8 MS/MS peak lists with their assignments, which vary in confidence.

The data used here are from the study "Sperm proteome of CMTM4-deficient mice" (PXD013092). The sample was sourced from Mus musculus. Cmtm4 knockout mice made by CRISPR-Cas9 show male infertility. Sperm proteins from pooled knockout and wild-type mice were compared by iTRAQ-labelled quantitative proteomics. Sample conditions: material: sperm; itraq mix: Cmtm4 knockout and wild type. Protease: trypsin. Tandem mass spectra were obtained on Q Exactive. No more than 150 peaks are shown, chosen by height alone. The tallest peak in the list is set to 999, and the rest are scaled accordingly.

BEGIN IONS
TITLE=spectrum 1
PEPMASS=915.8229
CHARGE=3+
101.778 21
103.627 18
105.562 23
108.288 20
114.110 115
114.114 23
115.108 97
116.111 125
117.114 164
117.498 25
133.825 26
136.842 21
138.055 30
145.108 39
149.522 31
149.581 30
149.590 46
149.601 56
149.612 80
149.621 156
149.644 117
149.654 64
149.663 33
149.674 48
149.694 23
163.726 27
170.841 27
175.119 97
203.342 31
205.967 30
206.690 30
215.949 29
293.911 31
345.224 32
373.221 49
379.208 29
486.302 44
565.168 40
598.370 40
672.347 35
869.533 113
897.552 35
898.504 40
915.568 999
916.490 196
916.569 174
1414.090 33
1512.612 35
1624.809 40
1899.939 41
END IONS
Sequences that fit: no confident match

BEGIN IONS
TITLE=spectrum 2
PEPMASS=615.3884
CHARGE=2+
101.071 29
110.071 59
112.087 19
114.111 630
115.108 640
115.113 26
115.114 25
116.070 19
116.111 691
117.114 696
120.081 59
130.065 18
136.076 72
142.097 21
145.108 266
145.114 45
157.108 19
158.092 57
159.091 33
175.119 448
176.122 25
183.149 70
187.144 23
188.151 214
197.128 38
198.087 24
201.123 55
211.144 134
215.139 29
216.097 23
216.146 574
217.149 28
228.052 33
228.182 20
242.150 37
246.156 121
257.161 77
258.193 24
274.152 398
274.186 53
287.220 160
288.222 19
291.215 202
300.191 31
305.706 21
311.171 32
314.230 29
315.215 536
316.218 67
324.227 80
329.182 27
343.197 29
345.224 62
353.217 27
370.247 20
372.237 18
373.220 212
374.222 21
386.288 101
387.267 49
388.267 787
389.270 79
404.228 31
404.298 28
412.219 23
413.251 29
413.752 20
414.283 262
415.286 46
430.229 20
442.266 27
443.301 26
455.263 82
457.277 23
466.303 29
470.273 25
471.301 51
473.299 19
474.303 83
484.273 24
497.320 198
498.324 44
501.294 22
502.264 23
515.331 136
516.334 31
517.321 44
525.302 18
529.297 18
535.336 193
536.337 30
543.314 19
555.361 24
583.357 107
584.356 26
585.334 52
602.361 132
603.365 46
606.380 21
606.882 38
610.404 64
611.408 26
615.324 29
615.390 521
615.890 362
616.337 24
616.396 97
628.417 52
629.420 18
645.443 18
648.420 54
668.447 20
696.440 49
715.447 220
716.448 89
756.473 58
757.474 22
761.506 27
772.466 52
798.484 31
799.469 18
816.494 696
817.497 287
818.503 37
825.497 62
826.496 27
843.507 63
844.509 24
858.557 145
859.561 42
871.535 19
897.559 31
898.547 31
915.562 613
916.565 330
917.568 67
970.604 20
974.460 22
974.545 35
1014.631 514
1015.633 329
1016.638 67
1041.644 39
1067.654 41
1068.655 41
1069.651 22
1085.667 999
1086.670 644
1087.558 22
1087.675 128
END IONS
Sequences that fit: not identified

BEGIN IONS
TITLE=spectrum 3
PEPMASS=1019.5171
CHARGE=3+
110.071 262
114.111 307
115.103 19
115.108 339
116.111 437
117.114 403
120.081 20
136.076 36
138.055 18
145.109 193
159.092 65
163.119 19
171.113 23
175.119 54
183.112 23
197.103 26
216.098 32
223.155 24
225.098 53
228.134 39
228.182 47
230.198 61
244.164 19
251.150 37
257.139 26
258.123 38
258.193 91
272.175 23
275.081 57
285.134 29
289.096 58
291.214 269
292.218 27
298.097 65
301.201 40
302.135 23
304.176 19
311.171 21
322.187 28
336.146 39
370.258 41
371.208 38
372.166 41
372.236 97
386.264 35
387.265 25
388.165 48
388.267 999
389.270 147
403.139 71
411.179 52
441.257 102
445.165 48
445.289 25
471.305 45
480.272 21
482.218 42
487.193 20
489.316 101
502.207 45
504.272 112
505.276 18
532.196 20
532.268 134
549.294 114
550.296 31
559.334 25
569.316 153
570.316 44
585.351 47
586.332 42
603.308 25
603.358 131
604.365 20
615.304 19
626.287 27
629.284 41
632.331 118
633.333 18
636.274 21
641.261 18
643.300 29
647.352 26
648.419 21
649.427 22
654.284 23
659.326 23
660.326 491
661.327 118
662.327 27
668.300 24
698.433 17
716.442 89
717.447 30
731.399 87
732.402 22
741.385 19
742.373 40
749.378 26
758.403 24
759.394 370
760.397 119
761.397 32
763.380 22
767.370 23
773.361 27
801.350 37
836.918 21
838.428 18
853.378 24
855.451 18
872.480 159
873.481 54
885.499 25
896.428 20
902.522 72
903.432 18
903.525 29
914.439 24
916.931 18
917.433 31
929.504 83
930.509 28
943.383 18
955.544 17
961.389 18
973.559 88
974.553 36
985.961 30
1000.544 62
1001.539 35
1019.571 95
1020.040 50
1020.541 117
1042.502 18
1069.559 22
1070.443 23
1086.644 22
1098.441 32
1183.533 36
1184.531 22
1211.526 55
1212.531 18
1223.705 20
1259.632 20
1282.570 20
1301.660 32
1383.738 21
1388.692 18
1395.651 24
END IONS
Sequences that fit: no peptide assigned

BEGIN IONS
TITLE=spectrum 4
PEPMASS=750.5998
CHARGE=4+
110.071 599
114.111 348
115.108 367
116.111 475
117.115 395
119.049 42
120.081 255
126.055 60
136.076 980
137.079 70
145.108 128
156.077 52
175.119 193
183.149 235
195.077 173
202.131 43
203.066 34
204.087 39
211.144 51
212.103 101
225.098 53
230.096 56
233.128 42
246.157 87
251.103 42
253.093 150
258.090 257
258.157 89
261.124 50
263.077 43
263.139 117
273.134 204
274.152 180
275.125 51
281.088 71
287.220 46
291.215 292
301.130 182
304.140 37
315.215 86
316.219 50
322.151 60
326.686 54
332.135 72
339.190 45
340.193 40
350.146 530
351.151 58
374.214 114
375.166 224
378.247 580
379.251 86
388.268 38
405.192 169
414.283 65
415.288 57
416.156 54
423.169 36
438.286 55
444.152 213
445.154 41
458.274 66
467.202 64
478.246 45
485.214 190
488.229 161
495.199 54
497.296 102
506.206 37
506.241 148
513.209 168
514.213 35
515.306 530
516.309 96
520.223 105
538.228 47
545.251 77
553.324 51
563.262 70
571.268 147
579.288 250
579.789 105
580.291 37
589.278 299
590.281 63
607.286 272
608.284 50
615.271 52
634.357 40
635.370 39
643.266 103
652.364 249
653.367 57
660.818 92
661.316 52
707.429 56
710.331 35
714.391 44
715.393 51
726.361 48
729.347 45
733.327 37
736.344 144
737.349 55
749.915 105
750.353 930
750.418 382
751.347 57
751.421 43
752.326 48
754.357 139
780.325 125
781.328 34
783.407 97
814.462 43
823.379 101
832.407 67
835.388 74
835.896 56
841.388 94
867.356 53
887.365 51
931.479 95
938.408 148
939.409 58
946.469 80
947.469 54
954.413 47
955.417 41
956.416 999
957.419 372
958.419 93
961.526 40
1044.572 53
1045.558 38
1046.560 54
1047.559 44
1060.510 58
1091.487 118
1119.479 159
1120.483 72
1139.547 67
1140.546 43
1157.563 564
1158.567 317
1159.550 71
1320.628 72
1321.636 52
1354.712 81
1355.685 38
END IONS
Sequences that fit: unknown

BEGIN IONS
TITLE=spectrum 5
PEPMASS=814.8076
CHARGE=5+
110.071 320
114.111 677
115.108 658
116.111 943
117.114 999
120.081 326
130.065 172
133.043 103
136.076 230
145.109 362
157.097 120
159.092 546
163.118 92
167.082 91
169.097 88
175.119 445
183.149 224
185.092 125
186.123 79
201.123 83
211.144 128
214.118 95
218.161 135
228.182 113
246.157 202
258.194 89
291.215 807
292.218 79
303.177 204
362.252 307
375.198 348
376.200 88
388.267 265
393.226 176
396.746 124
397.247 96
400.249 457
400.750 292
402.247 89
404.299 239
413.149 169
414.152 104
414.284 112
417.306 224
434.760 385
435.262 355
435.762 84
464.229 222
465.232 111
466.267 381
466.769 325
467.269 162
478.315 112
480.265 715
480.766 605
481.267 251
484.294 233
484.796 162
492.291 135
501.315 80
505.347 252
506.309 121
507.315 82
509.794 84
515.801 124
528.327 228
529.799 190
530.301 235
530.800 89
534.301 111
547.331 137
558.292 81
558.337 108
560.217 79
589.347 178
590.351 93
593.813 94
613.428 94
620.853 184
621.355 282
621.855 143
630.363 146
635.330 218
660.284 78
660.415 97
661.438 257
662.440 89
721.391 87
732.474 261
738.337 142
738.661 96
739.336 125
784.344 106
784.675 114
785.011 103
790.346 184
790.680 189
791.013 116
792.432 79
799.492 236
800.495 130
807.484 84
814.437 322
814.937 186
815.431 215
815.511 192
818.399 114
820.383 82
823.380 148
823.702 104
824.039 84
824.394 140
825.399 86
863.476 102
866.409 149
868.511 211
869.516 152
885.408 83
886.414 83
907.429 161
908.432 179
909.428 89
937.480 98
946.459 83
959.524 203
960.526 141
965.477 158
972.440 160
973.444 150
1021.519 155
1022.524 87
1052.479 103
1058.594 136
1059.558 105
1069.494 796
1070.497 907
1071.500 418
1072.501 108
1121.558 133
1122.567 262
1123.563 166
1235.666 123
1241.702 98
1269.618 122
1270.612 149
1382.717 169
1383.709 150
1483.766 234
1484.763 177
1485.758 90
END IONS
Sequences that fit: no peptide assigned

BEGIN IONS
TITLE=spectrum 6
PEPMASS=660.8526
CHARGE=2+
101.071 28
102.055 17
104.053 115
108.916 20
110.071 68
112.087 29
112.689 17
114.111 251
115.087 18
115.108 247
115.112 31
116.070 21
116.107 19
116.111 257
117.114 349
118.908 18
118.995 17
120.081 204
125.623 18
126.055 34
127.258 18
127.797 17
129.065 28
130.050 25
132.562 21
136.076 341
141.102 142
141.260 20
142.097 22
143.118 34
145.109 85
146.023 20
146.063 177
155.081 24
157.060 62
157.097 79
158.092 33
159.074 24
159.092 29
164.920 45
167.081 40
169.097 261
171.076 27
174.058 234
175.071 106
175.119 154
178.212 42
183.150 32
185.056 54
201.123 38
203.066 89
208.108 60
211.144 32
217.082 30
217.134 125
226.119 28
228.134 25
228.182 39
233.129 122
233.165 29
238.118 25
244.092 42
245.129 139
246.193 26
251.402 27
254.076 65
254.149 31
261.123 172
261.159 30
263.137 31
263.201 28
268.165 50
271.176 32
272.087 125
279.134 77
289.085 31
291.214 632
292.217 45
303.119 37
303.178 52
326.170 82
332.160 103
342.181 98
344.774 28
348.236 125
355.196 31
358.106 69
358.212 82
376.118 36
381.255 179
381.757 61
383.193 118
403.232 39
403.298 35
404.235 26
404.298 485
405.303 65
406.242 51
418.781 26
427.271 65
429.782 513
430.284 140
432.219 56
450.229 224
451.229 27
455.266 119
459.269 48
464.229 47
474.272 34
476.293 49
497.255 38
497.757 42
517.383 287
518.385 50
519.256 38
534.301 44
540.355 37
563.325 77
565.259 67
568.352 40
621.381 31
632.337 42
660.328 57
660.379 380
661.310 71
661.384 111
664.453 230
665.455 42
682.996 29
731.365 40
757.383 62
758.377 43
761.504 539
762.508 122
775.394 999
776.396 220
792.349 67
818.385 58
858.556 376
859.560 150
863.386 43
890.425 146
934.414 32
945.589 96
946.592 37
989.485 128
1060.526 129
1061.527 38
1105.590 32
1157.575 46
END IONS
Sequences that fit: unidentified

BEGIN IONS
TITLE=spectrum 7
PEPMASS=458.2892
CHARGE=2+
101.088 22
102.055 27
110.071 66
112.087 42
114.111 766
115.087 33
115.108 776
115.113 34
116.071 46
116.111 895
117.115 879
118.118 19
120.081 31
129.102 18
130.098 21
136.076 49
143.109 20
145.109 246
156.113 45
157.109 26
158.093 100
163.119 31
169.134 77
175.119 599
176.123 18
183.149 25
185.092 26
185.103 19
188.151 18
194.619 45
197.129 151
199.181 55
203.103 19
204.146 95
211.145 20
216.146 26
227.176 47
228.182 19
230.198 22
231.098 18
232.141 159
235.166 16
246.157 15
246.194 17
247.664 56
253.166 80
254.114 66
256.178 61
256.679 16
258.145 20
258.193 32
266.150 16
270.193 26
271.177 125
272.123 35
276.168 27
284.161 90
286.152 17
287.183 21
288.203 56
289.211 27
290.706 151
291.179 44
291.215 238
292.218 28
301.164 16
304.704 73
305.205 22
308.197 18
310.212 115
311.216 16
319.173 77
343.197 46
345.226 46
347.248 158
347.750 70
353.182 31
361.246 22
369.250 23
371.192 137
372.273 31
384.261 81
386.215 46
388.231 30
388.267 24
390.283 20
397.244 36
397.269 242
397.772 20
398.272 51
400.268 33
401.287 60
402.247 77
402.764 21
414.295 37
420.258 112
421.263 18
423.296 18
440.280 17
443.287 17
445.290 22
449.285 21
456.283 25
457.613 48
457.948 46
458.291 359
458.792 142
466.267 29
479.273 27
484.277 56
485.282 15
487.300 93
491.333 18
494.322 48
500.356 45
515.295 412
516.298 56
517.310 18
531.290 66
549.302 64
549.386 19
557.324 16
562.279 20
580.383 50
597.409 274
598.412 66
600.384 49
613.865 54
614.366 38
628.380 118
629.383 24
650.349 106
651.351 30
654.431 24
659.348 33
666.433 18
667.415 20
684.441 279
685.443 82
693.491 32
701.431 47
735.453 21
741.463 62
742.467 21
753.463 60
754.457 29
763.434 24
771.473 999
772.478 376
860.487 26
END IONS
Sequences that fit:
  [iTRAQ4plex]-SSPVIIR: 0.90
Monoisotopic mass: 914.5671 Da
Intensity explained: 57%
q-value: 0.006
Residues the ladder does not order: none
Ions assigned:
175.119: y1
288.203: y2
401.287: y3
500.356: y4
597.409: y5
684.441: y6
232.141: b1
319.173: b2
515.295: b4
628.380: b5
741.463: b6
157.109: y1-H2O
158.093: y1-NH3
270.193: y2-H2O
271.177: y2-NH3
384.261: y3-NH3
580.383: y5-NH3
666.433: y6-H2O
667.415: y6-NH3
301.164: b2-H2O
204.146: a1
291.179: a2
388.231: a3
487.300: a4
600.384: a5
449.285: p-H2O²⁺
458.291: p²⁺
266.150: SPV-H2O internal
284.161: SPV internal
310.212: PVI internal
397.244: SPVI internal
423.296: PVII internal
112.087: imm(R-NH3)
145.109: whole tag
114.111: reporter ion
115.108: reporter ion
115.113: reporter ion
116.111: reporter ion
117.115: reporter ion
118.118: reporter ion 13C
176.123: y1 13C
311.216: PVI internal 13C
458.792: p²⁺ 13C
516.298: b4 13C
598.412: y5 13C
629.383: b5 13C
685.443: y6 13C
742.467: b6 13C

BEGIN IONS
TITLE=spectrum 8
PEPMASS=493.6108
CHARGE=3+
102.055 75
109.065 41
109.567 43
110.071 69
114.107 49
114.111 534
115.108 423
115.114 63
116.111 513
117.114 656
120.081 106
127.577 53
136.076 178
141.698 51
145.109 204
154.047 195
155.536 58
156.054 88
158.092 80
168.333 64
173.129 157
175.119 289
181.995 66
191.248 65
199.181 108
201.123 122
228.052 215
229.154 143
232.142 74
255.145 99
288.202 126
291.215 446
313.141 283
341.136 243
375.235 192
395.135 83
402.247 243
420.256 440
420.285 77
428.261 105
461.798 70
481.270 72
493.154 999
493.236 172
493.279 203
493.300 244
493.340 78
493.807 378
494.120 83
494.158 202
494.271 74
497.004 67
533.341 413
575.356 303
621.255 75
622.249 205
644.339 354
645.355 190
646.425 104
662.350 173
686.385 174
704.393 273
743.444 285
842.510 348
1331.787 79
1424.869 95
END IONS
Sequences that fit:
  [iTRAQ4plex]-SLTESLESILSR: 0.95
Monoisotopic mass: 1477.8110 Da
Intensity explained: 35%
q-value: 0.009
Residues the ladder does not order: L2-S5, S8-I9, L10-S11
Ions assigned:
175.119: y1
375.235: y3
575.356: y5
704.393: y6
232.142: b1
662.350: b5
158.092: y1-NH3
686.385: y6-H2O
428.261: b3-H2O
644.339: b5-H2O
102.055: imm(E)
145.109: whole tag
114.107: reporter ion
114.111: reporter ion
115.108: reporter ion
115.114: reporter ion
116.111: reporter ion
117.114: reporter ion